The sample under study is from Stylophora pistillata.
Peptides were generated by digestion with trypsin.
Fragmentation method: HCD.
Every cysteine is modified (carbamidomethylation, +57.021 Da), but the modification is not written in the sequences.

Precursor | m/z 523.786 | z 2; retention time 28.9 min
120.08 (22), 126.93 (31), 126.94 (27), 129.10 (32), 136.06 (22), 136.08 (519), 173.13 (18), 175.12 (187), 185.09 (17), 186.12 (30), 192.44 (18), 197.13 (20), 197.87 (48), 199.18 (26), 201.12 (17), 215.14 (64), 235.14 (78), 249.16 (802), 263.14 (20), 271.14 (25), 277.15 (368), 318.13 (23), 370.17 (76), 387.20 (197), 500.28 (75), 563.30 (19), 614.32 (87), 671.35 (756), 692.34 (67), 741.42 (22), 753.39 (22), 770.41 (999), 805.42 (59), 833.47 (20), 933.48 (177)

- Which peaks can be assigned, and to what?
  136.08 imm Y, 175.12 y1, 235.14 internal YV-CO, 249.16 a2, 263.14 internal YV, 271.14 internal VGN, 277.15 b2, 370.17 y3-NH3, 387.20 y3, 500.28 y4, 614.32 y5, 671.35 y6, 753.39 y7-NH3, 770.41 y7, 933.48 y8

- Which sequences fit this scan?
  {"LYVGNLPDR": 0.99}

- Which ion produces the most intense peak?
  The peak at m/z 770.41 belongs to y7, i.e. the last 7 residues (VGNLPDR), charge 1+.